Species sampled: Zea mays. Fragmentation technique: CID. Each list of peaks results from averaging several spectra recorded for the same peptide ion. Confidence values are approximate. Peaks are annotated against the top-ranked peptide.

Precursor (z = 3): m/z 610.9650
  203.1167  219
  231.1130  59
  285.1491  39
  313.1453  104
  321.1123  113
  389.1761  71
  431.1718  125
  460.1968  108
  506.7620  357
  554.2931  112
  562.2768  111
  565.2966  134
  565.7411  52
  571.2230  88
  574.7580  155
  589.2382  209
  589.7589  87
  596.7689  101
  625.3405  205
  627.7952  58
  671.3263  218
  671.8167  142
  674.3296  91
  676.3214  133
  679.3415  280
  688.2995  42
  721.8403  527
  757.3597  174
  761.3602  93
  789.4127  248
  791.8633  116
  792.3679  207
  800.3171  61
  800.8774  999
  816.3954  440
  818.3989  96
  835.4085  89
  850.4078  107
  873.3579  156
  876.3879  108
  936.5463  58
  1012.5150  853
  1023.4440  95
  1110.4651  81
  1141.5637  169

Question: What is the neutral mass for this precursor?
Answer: 1829.873 Da, which is the difference m/z − 1.00728 multiplied by 3.

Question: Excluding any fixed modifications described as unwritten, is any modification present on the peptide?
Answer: No modification to report.

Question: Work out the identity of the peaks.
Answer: 565.2966 y5 | 679.3415 y6 +N | 816.3954 y7 +H | 1012.5150 y9 +PV | 506.7620 y9 2+ | 1141.5637 y10 +E | 671.3263 y12 2+ +AE | 721.8403 y13 2+ +T | 757.3597 y14 2+ +A | 800.8774 y15 2+ +S | 850.4078 y16 2+ +V | 231.1130 b2 +MV | 389.1761 b4 +SA | 562.2768 y10-H2O 2+ | 791.8633 y15-H2O 2+ | 792.3679 y15-NH3 2+ | 203.1167 a2 | 431.1718 internal-TAEE | 671.8167 y12 2+ M+1

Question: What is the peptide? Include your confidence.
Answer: MVSATAEEPVHNAFTAR
Estimated probability: 99%

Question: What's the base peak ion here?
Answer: The ion observed at m/z 800.8774 is y15 2+. It represents the last 15 residues (SATAEEPVHNAFTAR), charge 2+.

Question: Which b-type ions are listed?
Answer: b2 and b4.

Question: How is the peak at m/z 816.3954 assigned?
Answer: m/z 816.3954 is labelled y7, which refers to the last 7 residues (HNAFTAR), charge 1+.